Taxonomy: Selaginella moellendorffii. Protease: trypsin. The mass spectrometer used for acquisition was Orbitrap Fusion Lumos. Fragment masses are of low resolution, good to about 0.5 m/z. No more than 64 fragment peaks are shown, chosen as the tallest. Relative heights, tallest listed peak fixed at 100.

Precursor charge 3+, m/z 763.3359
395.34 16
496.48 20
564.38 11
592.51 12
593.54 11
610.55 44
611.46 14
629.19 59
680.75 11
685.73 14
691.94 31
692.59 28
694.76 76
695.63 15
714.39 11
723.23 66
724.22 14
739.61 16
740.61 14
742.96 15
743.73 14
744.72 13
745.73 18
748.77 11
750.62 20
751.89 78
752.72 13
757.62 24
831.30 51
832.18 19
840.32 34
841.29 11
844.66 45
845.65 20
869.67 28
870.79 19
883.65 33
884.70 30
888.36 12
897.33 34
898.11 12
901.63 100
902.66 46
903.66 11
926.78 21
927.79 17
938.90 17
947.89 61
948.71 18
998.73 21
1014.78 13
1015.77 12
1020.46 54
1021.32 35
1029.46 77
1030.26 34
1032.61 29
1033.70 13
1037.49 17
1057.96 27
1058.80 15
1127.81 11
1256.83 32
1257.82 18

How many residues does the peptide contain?
Length: 20 residues.

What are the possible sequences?
HAGEIFDVEEEMGSFNTYGR (99%)

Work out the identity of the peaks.
- 395.34: b4 or y3
- 496.48: y4
- 564.38: b10^2+
- 592.51: y5-18
- 610.55: y5
- 611.46: y5 isotope
- 629.19: b11^2+
- 685.73: b12-18^2+
- 694.76: b12^2+
- 723.23: b13^2+
- 739.61: y6-18
- 757.62: y6
- 831.30: b15-18^2+
- 840.32: b15^2+
- 844.66: y7
- 845.65: y7 isotope
- 869.67: b8
- 870.79: b8 isotope
- 897.33: b16^2+
- 901.63: y8
- 902.66: y8 isotope
- 947.89: y16^2+ or b17^2+
- 998.73: b9
- 1032.61: y9
- 1033.70: y9 isotope
- 1127.81: b10
- 1256.83: b11
- 1257.82: b11 isotope

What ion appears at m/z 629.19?
What appears at m/z 629.19 is b11^2+, namely the first 11 residues (HAGEIFDVEEE), charge 2+.

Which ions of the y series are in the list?
y4, y5, y6, y7, y8 and y9.

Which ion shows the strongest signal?
The ion observed at m/z 901.63 is y8. It represents the last 8 residues (GSFNTYGR), charge 1+.